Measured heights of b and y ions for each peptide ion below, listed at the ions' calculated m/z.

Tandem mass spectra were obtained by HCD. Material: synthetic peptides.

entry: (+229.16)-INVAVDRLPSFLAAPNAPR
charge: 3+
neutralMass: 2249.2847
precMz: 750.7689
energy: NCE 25
peakList:
  175.119: 7  # y1
  272.172: 6  # y2
  343.209: 2  # y3
  343.254: 26  # b1
  457.297: 5  # b2
  499.303: 38  # b7(2+)
  522.285: 2  # y10(2+)
  554.305: 14  # y5
  555.845: 31  # b8(2+)
  570.812: 14  # y11(2+)
  625.342: 10  # y6
  627.403: 6  # b4
  647.888: 6  # b10(2+)
  696.379: 14  # y7
  705.404: 100  # y13(2+)
  721.422: 9  # b11(2+)
  726.471: 6  # b5
  762.918: 6  # y14(2+)
  777.964: 15  # b12(2+)
  809.463: 7  # y8
  812.452: 7  # y15(2+)
  813.482: 16  # b13(2+)
  841.498: 38  # b6
  847.970: 15  # y16(2+)
  849.001: 38  # b14(2+)
  897.527: 7  # b15(2+)
  954.549: 49  # b16(2+)
  956.531: 4  # y9
  990.067: 26  # b17(2+)
  1038.594: 3  # b18(2+)
  1110.683: 4  # b8
  1140.616: 19  # y11
  1253.700: 7  # y12

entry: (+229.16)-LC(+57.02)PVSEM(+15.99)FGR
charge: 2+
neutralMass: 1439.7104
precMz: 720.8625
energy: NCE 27
peakList:
  175.119: 25  # y1
  232.140: 5  # y2
  343.254: 100  # b1
  379.209: 7  # y3
  503.285: 79  # b2
  526.244: 23  # y4
  549.739: 10  # y9(2+)
  699.406: 31  # b4
  786.438: 13  # b5
  915.481: 35  # b6
  938.440: 34  # y8
  1098.471: 35  # y9
  1209.585: 4  # b8
  1266.606: 4  # b9

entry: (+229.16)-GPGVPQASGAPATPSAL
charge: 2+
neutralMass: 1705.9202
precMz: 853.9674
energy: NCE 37
peakList:
  132.102: 4  # y1
  203.139: 5  # y2
  287.192: 7  # b1
  290.171: 7  # y3
  384.244: 1  # b2
  387.224: 46  # y4
  441.266: 18  # b3
  488.271: 6  # y5
  540.334: 100  # b4
  656.361: 6  # y7
  765.446: 14  # b6
  836.483: 11  # b7
  923.515: 7  # b8
  980.536: 18  # b9
  1051.573: 35  # b10
  1219.663: 6  # b12
  1320.711: 5  # b13

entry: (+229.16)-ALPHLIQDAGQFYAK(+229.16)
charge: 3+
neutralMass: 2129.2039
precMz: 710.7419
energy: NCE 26
peakList:
  324.705: 46  # b4(2+)
  376.276: 25  # y1
  379.226: 2  # y4(2+)
  381.247: 74  # b5(2+)
  414.291: 9  # b2
  437.789: 37  # b6(2+)
  443.255: 2  # y5(2+)
  447.313: 43  # y2
  501.819: 42  # b7(2+)
  511.344: 3  # b3
  559.332: 80  # b8(2+)
  594.851: 65  # b9(2+)
  610.376: 69  # y3
  623.361: 42  # b10(2+)
  628.827: 9  # y9(2+)
  648.403: 20  # b4
  685.369: 5  # y10(2+)
  687.391: 100  # b11(2+)
  741.911: 3  # y11(2+)
  757.445: 65  # y4
  760.925: 66  # b12(2+)
  842.456: 22  # b13(2+)
  858.967: 3  # y13(2+)
  874.571: 15  # b6
  877.975: 11  # b14(2+)
  885.503: 15  # y5
  942.525: 46  # y6
  1002.630: 3  # b7
  1013.562: 23  # y7
  1117.657: 2  # b8
  1128.589: 26  # y8
  1188.694: 2  # b9
  1245.715: 5  # b10
  1256.647: 23  # y9
  1369.731: 8  # y10

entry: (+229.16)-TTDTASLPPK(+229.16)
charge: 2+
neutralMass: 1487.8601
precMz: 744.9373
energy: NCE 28
peakList:
  331.218: 8  # b1
  376.276: 15  # y1
  432.266: 4  # b2
  473.328: 9  # y2
  547.292: 36  # b3
  570.381: 100  # y3
  648.340: 6  # b4
  683.465: 8  # y4
  719.377: 11  # b5
  770.497: 11  # y5
  806.409: 18  # b6
  841.534: 5  # y6
  919.493: 47  # b7
  942.582: 18  # y7
  1016.546: 2  # b8
  1057.609: 2  # y8
  1158.657: 3  # y9

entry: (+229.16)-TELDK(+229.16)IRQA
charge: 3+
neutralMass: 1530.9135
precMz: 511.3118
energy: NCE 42
peakList:
  218.114: 6  # y2
  331.218: 18  # b1
  374.215: 9  # y3
  422.782: 60  # y5(2+)
  460.260: 50  # b2
  480.295: 4  # y6(2+)
  487.299: 19  # y4
  523.318: 100  # b5(2+)
  536.837: 12  # y7(2+)
  573.345: 17  # b3
  579.860: 34  # b6(2+)
  601.359: 10  # y8(2+)
  657.911: 3  # b7(2+)
  959.584: 4  # y6

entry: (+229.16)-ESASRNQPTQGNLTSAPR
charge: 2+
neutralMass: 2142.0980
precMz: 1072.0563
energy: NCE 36
peakList:
  175.119: 16  # y1
  272.172: 35  # y2
  343.209: 13  # y3
  359.213: 19  # b1
  430.241: 13  # y4
  446.245: 7  # b2
  517.282: 9  # b3
  531.289: 10  # y5
  644.373: 7  # y6
  750.374: 21  # b12(2+)
  758.416: 6  # y7
  760.415: 22  # b5
  806.916: 14  # b13(2+)
  815.437: 14  # y8
  849.438: 8  # y16(2+)
  857.440: 30  # b14(2+)
  874.458: 13  # b6
  892.954: 100  # y17(2+)
  900.956: 33  # b15(2+)
  936.474: 40  # b16(2+)
  943.496: 11  # y9
  985.000: 18  # b17(2+)
  1002.517: 23  # b7
  1141.596: 45  # y11
  1200.617: 9  # b9
  1269.655: 17  # y12
  1383.698: 24  # y13

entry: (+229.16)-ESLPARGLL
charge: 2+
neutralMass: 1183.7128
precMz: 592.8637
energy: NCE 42
peakList:
  132.102: 10  # y1
  245.186: 8  # y2
  359.213: 40  # b1
  442.264: 28  # b6(2+)
  446.245: 62  # b2
  458.309: 6  # y4
  470.774: 10  # b7(2+)
  527.316: 6  # b8(2+)
  559.329: 100  # b3
  626.398: 23  # y6
  656.382: 6  # b4
  727.419: 16  # b5
  739.482: 6  # y7
  826.515: 22  # y8

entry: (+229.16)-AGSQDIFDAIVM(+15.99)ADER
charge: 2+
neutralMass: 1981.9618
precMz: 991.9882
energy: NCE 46
peakList:
  175.119: 49  # y1
  301.207: 19  # b1
  304.162: 100  # y2
  358.229: 15  # b2
  419.188: 3  # y3
  445.261: 14  # b3
  490.226: 5  # y4
  688.346: 92  # b5
  801.430: 16  # b6
  948.499: 5  # b7
  1063.526: 30  # b8
  1134.563: 9  # b9
  1247.647: 1  # b10

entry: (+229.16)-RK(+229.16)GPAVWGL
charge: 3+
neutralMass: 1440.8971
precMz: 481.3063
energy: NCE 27
peakList:
  132.102: 27  # y1
  189.123: 42  # y2
  193.639: 3  # b1(2+)
  372.268: 4  # b2(2+)
  375.203: 15  # y3
  400.779: 5  # b3(2+)
  484.824: 17  # b5(2+)
  534.358: 100  # b6(2+)
  627.398: 70  # b7(2+)
  655.909: 65  # b8(2+)

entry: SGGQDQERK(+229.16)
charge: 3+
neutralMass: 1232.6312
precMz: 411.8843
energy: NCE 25
peakList:
  145.061: 21  # b2
  202.082: 4  # b3
  266.692: 3  # y2(2+)
  331.213: 5  # y3(2+)
  376.276: 3  # y1
  395.243: 15  # y4(2+)
  452.756: 38  # y5(2+)
  516.785: 24  # y6(2+)
  545.296: 100  # y7(2+)
  573.807: 80  # y8(2+)